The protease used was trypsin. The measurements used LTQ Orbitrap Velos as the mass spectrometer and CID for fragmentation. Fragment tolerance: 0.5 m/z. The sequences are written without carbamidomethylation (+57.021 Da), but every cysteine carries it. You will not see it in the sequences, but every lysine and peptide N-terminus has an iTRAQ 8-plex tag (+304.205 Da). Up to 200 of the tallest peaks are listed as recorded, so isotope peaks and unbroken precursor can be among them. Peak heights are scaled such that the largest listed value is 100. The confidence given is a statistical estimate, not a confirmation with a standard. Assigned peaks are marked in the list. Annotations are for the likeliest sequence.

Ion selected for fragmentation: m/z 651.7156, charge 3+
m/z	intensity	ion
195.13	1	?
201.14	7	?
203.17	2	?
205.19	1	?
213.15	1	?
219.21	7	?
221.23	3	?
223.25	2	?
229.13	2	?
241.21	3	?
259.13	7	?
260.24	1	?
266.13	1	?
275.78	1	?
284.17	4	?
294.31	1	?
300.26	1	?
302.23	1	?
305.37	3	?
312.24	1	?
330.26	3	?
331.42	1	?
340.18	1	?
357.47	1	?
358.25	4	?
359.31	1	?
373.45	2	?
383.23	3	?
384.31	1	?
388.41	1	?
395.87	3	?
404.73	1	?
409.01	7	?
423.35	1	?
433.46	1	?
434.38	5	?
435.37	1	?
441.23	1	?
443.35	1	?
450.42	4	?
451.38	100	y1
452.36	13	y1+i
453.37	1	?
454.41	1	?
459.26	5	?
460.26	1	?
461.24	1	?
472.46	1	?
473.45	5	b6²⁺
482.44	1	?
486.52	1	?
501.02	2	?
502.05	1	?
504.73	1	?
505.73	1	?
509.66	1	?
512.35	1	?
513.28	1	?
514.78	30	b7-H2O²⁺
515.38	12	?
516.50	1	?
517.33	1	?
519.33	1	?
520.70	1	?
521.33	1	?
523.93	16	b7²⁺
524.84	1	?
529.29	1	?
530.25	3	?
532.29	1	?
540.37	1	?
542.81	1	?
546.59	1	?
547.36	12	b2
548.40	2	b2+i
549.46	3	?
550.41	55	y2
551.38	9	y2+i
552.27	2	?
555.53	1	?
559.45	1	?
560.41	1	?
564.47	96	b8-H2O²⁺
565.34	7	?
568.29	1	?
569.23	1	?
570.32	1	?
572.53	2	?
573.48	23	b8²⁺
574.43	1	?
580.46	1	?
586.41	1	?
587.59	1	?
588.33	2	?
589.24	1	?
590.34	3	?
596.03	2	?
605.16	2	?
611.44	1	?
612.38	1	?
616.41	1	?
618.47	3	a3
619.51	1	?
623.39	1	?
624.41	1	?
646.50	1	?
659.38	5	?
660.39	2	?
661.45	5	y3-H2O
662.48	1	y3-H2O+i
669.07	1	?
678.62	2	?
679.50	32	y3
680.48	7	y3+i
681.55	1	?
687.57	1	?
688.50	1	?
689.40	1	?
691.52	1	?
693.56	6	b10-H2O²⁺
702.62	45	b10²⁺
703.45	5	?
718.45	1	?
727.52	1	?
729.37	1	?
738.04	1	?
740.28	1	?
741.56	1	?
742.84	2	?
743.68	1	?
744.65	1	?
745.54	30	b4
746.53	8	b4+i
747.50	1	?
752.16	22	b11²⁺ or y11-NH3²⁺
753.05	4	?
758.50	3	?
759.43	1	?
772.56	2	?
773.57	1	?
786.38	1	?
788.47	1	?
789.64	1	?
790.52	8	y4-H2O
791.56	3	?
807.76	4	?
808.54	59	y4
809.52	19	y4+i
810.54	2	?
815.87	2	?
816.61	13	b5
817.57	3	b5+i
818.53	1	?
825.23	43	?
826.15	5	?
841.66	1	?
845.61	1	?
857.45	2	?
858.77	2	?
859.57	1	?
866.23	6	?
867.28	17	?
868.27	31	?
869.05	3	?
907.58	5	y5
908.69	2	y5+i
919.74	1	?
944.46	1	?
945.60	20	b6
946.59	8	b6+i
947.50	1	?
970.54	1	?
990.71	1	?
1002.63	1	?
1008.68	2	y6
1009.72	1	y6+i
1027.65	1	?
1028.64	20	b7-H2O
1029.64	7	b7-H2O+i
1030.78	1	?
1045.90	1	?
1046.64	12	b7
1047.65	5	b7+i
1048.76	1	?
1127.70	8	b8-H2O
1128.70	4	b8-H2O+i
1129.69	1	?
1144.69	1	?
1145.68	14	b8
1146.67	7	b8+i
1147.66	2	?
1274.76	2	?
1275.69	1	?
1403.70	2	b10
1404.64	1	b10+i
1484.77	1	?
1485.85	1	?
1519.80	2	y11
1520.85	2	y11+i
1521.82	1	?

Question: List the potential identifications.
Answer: ELVVAETVEEVK 99%